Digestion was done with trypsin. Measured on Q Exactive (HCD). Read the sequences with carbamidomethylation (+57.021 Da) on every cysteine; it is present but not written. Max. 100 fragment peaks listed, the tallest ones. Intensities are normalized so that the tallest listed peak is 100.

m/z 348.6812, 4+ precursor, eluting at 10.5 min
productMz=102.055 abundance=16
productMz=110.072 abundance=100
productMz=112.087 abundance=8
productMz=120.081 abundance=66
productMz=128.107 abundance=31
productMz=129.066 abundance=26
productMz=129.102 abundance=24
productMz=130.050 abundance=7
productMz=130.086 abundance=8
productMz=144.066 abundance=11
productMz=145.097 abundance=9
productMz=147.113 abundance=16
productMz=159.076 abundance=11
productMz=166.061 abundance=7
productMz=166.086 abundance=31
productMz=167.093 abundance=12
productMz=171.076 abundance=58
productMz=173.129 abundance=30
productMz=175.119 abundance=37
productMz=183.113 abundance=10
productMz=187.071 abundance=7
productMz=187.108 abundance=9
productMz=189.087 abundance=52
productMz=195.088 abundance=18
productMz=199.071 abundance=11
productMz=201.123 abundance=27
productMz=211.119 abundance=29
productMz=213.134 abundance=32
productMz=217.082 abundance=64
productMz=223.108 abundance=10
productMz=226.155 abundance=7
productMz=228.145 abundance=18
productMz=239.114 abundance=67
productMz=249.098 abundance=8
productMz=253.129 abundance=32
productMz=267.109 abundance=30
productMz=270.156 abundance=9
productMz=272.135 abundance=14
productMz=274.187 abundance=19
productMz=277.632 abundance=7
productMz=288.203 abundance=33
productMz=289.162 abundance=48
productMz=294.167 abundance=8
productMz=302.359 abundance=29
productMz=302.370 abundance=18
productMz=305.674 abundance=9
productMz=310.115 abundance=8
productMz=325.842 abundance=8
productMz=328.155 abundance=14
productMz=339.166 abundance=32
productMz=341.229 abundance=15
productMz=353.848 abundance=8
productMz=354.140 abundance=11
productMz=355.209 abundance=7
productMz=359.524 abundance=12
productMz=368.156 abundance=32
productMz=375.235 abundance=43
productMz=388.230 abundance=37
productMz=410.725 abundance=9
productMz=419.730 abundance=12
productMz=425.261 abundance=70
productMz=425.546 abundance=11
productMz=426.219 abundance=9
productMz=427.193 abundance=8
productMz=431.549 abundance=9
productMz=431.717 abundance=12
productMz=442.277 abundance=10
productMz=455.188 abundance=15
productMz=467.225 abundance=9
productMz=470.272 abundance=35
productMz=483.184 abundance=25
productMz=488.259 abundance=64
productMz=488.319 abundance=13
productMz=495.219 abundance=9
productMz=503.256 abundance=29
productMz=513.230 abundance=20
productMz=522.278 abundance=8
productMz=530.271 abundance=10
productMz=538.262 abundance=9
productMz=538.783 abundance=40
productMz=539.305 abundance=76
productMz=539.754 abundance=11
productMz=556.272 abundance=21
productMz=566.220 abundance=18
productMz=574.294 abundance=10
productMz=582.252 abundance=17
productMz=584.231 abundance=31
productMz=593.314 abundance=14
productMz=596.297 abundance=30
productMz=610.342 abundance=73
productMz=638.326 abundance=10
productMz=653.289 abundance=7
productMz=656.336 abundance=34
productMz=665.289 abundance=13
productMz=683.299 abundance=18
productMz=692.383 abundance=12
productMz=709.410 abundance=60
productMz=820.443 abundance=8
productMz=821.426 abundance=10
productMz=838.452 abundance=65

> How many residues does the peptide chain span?
Residue count: 12.

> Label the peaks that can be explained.
| m/z | ion |
|---|---|
| 102.055 | imm. E |
| 110.072 | imm. H |
| 112.087 | imm. R-17 |
| 173.129 | a2 |
| 183.113 | b2-18 |
| 201.123 | b2 |
| 213.134 | y3^2+ |
| 270.156 | y4^2+ |
| 277.632 | b5^2+ |
| 288.203 | y2 |
| 305.674 | y5^2+ |
| 325.842 | y8^3+ |
| 354.140 | internal-DTH |
| 355.209 | y6^2+ |
| 359.524 | y9^3+ |
| 368.156 | internal-THE |
| 410.725 | y7-18^2+ |
| 419.730 | y7^2+ |
| 425.261 | y3 |
| 431.549 | y11^3+ |
| 455.188 | internal-TDTH |
| 467.225 | internal-THEV |
| 483.184 | internal-DTHE |
| 488.259 | y8^2+ |
| 522.278 | y4-17 |
| 530.271 | y9-17^2+ |
| 538.783 | y9^2+ |
| 539.305 | y4 |
| 593.314 | y5-17 |
| 596.297 | y10^2+ |
| 610.342 | y5 |
| 665.289 | b6-18 |
| 683.299 | b6 |
| 692.383 | y6-17 |
| 709.410 | y6 |
| 820.443 | y7-18 |
| 821.426 | y7-17 |
| 838.452 | y7 |

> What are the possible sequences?
VTDTHEVANHRL - 99%

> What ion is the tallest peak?
m/z 110.072 is identified as imm. H, representing the immonium ion of histidine.

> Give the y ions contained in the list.
y2, y3, y4, y5, y6, y7, y8, y9, y10 and y11.

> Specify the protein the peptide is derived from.
Dot/Icm T4SS effector (lpg1851, Q5ZUE7), residues 209 to 220.